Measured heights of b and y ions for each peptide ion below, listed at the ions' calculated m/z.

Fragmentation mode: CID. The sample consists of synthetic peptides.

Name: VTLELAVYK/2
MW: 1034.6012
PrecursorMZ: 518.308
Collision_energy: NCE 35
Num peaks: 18
147.113 1 y1
201.123 27 b2
297.186 2 y5^2
310.176 10 y2
314.207 1 b3
409.245 10 y3
418.250 22 y7^2
443.250 8 b4
468.774 7 y8^2
480.282 13 y4
556.334 5 b5
593.366 19 y5
627.371 6 b6
722.408 32 y6
726.440 5 b7
835.492 100 y7
889.503 3 b8
936.540 11 y8

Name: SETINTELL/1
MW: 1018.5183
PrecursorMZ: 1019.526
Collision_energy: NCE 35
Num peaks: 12
318.130 2 b3
374.229 1 y3
431.214 3 b4
475.276 1 y4
545.257 9 b5
589.319 18 y5
646.304 13 b6
702.403 8 y6
775.347 53 b7
803.451 12 y7
888.431 100 b8
932.494 1 y8

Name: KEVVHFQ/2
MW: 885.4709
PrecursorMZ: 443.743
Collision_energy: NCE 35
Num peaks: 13
147.076 53 y1
258.145 8 b2
294.145 5 y2
297.174 9 b5^2
315.174 13 y5^2
357.213 31 b3
370.708 29 b6^2
379.695 18 y6^2
456.282 2 b4
530.272 17 y4
629.341 3 y5
740.409 100 b6
758.383 11 y6